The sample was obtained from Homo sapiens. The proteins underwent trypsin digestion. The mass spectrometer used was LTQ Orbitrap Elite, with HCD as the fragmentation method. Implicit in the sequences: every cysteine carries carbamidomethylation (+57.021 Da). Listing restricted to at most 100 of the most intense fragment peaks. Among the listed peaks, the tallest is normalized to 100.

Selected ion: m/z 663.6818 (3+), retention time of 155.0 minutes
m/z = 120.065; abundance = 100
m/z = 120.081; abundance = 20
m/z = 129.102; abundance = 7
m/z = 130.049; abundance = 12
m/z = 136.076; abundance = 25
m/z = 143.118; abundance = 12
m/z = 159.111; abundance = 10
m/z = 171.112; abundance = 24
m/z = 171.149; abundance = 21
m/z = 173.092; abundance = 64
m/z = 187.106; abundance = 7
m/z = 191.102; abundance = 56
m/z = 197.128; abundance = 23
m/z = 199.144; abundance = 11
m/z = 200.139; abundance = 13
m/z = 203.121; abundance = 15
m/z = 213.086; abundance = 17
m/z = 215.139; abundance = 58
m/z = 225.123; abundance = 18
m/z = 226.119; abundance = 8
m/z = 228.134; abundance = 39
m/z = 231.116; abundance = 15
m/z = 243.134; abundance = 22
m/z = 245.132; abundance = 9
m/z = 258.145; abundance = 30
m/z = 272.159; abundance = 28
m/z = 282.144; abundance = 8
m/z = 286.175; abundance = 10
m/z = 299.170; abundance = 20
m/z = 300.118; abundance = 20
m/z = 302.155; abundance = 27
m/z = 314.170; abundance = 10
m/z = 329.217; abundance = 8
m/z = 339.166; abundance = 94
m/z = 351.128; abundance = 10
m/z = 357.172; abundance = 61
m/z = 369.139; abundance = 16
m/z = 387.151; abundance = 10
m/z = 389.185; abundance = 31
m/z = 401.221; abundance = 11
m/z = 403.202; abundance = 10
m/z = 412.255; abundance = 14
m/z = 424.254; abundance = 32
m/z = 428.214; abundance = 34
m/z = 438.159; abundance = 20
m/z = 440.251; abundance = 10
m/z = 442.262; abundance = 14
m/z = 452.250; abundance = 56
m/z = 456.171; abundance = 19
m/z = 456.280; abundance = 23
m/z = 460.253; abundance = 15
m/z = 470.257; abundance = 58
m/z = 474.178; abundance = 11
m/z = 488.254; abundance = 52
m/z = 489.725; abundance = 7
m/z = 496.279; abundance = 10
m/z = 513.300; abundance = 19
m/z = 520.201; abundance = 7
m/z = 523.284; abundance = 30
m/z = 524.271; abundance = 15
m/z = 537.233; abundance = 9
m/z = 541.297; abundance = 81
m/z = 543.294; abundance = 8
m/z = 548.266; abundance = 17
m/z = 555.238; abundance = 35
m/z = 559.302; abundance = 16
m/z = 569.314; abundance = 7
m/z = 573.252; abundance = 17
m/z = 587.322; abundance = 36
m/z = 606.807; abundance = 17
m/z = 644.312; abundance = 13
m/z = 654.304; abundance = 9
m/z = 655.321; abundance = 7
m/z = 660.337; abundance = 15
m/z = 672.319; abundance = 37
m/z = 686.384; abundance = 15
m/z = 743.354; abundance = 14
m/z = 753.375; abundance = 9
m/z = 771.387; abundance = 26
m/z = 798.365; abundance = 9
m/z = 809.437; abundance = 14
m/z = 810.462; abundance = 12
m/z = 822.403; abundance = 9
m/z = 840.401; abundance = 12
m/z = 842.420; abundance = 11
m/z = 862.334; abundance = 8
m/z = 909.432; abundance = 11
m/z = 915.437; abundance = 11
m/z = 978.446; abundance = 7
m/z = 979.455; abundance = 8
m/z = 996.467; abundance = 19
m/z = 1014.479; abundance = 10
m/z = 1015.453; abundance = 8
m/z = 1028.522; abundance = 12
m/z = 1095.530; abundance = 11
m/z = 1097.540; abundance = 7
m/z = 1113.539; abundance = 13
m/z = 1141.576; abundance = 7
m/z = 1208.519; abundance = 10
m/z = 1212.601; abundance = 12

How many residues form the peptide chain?
Peptide length = 20 residues.

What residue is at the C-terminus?
Threonine, symbol T.

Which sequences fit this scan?
1. EINLAPDSSSVVVSGLMVAT | 0.99

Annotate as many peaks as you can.
120.07 -> y1, 339.17 -> b3-H2O, 541.30 -> b5, 173.09 -> y2-H2O, 357.17 -> b3, 470.26 -> b4, 215.14 -> a2, 452.25 -> b4-H2O, 191.10 -> y2, 228.13 -> IN internal, 389.19 -> SGLM internal, 523.28 -> b5-H2O, 258.15 -> SGL internal, 272.16 -> y3-H2O, 302.16 -> GLM internal, 171.11 -> GL internal, 243.13 -> b2, 171.15 -> VV-CO internal, 299.17 -> NLA internal, 300.12 -> PDS internal, 513.30 -> a5, 996.47 -> b10-H2O, 225.12 -> b2-H2O, 213.09 -> PD internal, 573.25 -> PDSSSV internal, 231.12 -> MV internal, 203.12 -> MV-CO internal, 524.27 -> b5-NH3, 660.34 -> y7-H2O, 412.26 -> INLA internal, 442.26 -> a4, 200.14 -> IN-CO internal, 1113.54 -> b11, 840.40 -> b8, 143.12 -> GL-CO internal, 1212.60 -> b12, 474.18 -> PDSSS internal, 909.43 -> b9-H2O, 199.14 -> VV internal, 401.22 -> GLMV internal, 1095.53 -> b11-H2O, 1014.48 -> b10, 286.18 -> SVV internal, 387.15 -> PDSS internal, 159.11 -> SV-CO internal, 403.20 -> y4-H2O, 245.13 -> LM internal, 753.38 -> b7, 822.40 -> b8-H2O, 187.11 -> SV internal

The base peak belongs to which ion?
m/z 120.065 is y1: the last residue (T), charge 1+.

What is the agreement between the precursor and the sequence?
The m/z calculates to 663.6785, so the error is +5.0 ppm.

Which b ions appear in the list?
b2, b3, b4, b5, b7, b8, b10, b11 and b12.